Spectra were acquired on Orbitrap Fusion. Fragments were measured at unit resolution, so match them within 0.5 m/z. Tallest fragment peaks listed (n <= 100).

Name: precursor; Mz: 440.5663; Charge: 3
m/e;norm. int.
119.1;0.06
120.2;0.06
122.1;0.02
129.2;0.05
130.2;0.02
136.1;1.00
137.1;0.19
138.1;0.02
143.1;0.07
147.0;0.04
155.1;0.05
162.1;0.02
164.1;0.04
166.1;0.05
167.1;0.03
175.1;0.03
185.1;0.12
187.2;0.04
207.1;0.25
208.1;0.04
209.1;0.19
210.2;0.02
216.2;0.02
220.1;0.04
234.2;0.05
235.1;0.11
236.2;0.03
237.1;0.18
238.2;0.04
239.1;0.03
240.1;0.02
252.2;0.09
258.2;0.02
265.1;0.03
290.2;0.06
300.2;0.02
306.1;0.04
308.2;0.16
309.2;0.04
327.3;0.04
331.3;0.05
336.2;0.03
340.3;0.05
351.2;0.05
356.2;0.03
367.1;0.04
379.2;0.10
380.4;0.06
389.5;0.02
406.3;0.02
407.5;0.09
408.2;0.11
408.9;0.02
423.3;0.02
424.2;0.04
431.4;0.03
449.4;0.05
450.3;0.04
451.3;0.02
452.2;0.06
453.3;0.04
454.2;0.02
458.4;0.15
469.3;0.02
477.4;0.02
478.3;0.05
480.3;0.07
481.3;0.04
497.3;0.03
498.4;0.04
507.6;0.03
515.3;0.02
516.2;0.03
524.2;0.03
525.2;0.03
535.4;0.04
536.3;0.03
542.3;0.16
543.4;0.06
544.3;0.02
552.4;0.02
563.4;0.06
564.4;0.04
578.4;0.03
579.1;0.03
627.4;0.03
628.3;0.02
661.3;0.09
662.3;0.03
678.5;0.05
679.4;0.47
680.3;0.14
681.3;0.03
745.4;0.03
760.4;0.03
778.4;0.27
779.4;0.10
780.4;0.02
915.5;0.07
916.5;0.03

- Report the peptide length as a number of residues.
  12 residues in total.

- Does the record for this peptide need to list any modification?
  Yes, report a heavy SILAC label on R12.

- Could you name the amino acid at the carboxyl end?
  R = arginine.

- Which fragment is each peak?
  [(185.1, "y1"), (327.3, "y3"), (679.4, "y6"), (915.5, "y8"), (458.4, "y8++"), (235.1, "b2"), (379.2, "b11+++"), (661.3, "y6-H2O"), (207.1, "a2"), (542.3, "y5 or b5"), (778.4, "y7 or b7"), (136.1, "Y immonium"), (680.3, "y6 13C"), (916.5, "y8 13C")]

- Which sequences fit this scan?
  1. YAAVHVHTNAAR(+10.01) - 99%

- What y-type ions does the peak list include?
  y1, y3, y6 and y8.

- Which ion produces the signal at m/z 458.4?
  That peak, m/z 458.4, is y8++: the last 8 residues (HVHTNAAR), charge 2+.

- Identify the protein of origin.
  Protein phosphatase 1F (PPM1F, P49593), residues 208 to 219.